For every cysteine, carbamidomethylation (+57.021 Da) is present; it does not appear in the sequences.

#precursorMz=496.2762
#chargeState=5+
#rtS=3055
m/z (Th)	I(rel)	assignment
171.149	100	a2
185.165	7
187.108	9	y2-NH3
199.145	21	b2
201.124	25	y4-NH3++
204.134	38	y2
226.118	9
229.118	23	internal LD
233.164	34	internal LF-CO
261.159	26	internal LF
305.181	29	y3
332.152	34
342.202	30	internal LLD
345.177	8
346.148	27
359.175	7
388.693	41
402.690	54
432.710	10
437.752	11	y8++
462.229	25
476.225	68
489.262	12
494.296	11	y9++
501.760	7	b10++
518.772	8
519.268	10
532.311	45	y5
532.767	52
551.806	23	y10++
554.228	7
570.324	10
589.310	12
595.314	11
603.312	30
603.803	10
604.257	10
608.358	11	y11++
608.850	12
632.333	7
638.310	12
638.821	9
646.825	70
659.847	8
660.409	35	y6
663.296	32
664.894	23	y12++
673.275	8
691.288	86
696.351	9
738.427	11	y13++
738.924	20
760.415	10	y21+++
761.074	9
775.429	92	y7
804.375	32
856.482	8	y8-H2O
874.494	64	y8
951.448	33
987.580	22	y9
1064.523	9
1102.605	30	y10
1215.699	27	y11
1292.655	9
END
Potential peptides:
1. VVSGGTHNHLFLLDLVDKNLTGK: 0.99
PTMs: none; Calculated mass: 2476.3438 Da; Mass error: +0.3 ppm; Bond coverage: 12 of 22; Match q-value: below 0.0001; Precursor neutral mass: 2476.345 Da

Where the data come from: Cleavage enzyme: trypsin. Mass spectrometer Q Exactive HF, fragmentation HCD.